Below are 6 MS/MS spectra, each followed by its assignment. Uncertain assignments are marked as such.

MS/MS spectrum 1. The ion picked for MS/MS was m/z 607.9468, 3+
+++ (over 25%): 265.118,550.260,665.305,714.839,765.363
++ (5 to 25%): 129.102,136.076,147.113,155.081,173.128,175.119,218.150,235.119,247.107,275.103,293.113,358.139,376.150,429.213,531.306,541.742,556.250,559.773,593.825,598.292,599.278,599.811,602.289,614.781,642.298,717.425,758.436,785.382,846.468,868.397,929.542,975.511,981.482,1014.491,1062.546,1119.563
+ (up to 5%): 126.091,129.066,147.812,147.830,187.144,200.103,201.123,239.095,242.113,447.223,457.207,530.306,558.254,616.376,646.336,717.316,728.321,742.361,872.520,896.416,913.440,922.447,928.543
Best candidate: EYTVTEPERDGAS(+27.99)PSR [low] or EYTVTEPERDGASPS(+27.99)R [low]
Positional isomers that this scan does not fully resolve.
Ions assigned for the leading candidate:
mz,ion
129.066,GA internal
136.076,Y immonium
173.128,TV-CO internal
175.119,y1
201.123,TV internal
265.118,a2
275.103,b2-H2O
293.113,b2
376.150,b3-H2O
457.207,y4-NH3
541.742,y10-NH3^2+
550.260,y10^2+
602.289,y6
614.781,y11^2+
665.305,y12^2+
714.839,y13^2+
717.316,y7
765.363,y14^2+

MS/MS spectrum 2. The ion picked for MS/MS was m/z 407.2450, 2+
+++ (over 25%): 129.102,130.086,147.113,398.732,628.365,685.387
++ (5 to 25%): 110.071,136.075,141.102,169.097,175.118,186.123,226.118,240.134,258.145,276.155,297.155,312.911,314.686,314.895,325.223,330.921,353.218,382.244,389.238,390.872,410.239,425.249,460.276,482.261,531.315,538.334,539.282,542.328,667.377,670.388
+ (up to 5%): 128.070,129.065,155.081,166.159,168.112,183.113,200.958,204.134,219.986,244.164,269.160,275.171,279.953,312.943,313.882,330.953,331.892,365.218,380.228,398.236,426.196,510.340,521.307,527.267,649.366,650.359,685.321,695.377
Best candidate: KGPAAIQ(+0.98)K [high]
Explained intensity: 72% | Bond coverage: 7 of 7
Ions assigned:
mz,ion
129.102,y1-H2O
130.086,y1-NH3
147.113,y1
155.081,GP internal
168.112,b2-H2O
169.097,b2-NH3
186.123,b2
226.118,GPA internal
240.134,PAA internal
258.145,y2-H2O
276.155,y2
297.155,GPAA internal
314.686,y6^2+
353.218,PAAI internal
389.238,y3
398.236,parent-H2O^2+
398.732,parent-NH3^2+
425.249,b5
460.276,y4
482.261,PAAIQ(+0.98) internal
510.340,a6
521.307,b6-NH3
531.315,y5
538.334,b6
628.365,y6
649.366,b7-H2O
667.377,b7
685.387,y7

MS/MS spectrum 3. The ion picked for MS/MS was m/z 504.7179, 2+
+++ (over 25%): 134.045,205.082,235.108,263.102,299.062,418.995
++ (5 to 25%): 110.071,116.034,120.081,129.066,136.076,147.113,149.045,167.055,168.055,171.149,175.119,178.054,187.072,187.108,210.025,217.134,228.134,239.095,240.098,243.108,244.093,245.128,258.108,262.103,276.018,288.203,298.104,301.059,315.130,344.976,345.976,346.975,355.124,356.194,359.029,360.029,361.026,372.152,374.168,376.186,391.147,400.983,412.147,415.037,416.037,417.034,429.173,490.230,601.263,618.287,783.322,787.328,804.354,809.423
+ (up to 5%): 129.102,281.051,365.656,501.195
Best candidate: DFLNQEGAD [high]
Explained intensity: 54% | Bond coverage: 7 of 8
Ions assigned:
mz,ion
116.034,y1-H2O
120.081,F immonium
129.066,GA internal
134.045,y1
187.072,y2-H2O
205.082,y2
228.134,LN internal
235.108,a2
240.098,QE-H2O internal
243.108,NQ internal
244.093,y3-H2O
258.108,QE internal
262.103,y3
263.102,b2
315.130,QEG internal
356.194,LNQ internal
372.152,NQE internal
376.186,b3
391.147,y4
429.173,NQEG internal
490.230,b4
501.195,y5-H2O
601.263,b5-NH3
618.287,b5
787.328,b7-NH3
804.354,b7

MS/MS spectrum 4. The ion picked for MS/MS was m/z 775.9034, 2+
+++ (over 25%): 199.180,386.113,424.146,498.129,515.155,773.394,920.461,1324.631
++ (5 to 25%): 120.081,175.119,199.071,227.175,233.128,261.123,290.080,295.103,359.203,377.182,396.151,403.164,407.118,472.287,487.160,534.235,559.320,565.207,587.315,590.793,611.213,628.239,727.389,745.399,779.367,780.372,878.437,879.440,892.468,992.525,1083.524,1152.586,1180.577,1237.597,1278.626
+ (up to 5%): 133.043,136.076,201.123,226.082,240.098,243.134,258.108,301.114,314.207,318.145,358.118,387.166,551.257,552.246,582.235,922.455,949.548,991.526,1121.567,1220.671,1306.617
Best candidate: LLSGPYFWS(+27.99)LPSR [fairly high]
Explained intensity: 37% | Bond coverage: 10 of 12
Ions assigned:
mz,ion
120.081,F immonium
136.076,Y immonium
175.119,y1
199.180,a2
227.175,b2
314.207,b3
318.145,GPY internal
359.203,y3
472.287,y4
587.315,y5
590.793,y9^2+
773.394,y6
920.461,y7
1083.524,y8
1180.577,y9
1237.597,y10
1306.617,y11-H2O
1324.631,y11

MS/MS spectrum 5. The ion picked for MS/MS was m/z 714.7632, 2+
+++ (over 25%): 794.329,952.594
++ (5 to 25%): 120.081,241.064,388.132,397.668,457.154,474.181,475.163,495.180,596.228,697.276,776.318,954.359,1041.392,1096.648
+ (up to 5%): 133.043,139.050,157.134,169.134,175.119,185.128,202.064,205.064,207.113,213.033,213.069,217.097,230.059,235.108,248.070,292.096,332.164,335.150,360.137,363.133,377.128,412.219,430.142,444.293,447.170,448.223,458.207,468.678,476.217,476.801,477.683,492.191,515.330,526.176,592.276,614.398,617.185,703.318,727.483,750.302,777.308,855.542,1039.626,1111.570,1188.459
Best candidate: C(+39.99)PFSC(+57.02)PTTC(+57.02)C(+57.02)R [medium]
Ions assigned:
mz,ion
120.081,F immonium
133.043,C(cam) immonium
175.119,y1
207.113,FS-CO internal
213.069,a2
217.097,FS-H2O internal
230.059,SC(+57.02)-H2O internal
235.108,FS internal
241.064,b2
248.070,SC(+57.02) internal
335.150,y2
360.137,a3
363.133,TTC(+57.02) internal
388.132,b3
397.668,y6^2+
447.170,a4
457.154,b4-H2O
468.678,y7-H2O^2+
475.163,b4
477.683,y7^2+
492.191,PFSC(+57.02) internal
495.180,y3
596.228,y4
617.185,b5-H2O
697.276,y5
776.318,y6-H2O
777.308,y6-NH3
794.329,y6
954.359,y7
1041.392,y8
1188.459,y9

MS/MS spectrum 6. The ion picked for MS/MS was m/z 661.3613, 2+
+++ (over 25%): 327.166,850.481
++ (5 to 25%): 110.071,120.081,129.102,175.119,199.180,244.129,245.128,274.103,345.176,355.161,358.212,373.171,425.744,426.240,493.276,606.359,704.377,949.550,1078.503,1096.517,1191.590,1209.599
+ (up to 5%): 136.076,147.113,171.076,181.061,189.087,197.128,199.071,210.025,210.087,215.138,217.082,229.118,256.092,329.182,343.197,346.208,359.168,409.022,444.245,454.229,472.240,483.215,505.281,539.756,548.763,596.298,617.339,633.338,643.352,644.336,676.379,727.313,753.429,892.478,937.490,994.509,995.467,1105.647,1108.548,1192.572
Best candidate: Q(+0.98)SGVVPFIFQAK [high]
Explained intensity: 65% | Bond coverage: 9 of 11
Ions assigned:
mz,ion
120.081,F immonium
129.102,y1-H2O
147.113,y1
189.087,a2
197.128,VP internal
199.071,b2-H2O
217.082,b2
244.129,SGV internal
245.128,PF internal
256.092,b3-H2O
274.103,b3
329.182,y3-NH3
343.197,SGVV internal
345.176,a4
346.208,y3
355.161,b4-H2O
358.212,PFI internal
373.171,b4
425.744,y7^2+
444.245,a5
454.229,b5-H2O
472.240,b5
493.276,y4
505.281,PFIF internal
606.359,y5
633.338,PFIFQ internal
704.377,PFIFQA internal
753.429,y6
850.481,y7
949.550,y8
1105.647,y10

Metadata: The sample was sourced from Homo sapiens. Protein digestion was performed with trypsin. Instrument used: Orbitrap Fusion Lumos.